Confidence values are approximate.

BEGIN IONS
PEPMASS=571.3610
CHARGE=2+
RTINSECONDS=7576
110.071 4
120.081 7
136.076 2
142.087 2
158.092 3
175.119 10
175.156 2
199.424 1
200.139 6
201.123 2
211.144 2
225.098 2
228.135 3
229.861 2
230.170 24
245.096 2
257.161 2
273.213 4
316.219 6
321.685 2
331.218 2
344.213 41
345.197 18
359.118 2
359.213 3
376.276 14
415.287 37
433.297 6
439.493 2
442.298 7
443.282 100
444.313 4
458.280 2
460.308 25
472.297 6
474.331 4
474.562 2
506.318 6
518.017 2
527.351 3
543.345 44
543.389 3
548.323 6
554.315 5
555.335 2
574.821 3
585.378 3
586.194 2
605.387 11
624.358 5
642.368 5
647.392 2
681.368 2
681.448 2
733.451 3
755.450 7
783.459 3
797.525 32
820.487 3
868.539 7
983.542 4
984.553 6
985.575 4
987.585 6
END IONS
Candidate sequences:
* (tmt)-DPLSILVR | secure
PTMs: a TMT 6/10/11-plex tag on the N-terminus
Calculated mass: 1140.7069 Da
Error: +0.4 ppm
Cleavages seen: 6 of 7
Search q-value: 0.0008
Protein match: Ubiquitin-like protein ISG15 (ISG15, B3IX46)
Location: 80-87
Neutral mass: 1140.707 Da
Assignments: [(158.092, "y1-NH3"), (175.119, "y1"), (230.170, "cleaved tag"), (257.161, "y2-NH3"), (345.197, "b1"), (555.335, "b3"), (624.358, "b4-H2O"), (642.368, "b4"), (755.450, "b5"), (797.525, "y7"), (868.539, "b6")]

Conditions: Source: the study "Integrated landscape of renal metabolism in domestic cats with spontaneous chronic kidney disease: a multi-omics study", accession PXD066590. Organism(s): Felis catus. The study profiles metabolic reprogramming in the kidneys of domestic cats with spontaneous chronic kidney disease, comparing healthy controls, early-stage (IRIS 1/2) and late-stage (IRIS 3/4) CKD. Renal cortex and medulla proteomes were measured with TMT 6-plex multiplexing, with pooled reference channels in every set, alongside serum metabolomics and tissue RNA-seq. Conditions of this sample: material: kidney medulla. Cleavage enzyme: trypsin. Analysis was carried out on Orbitrap Fusion Lumos.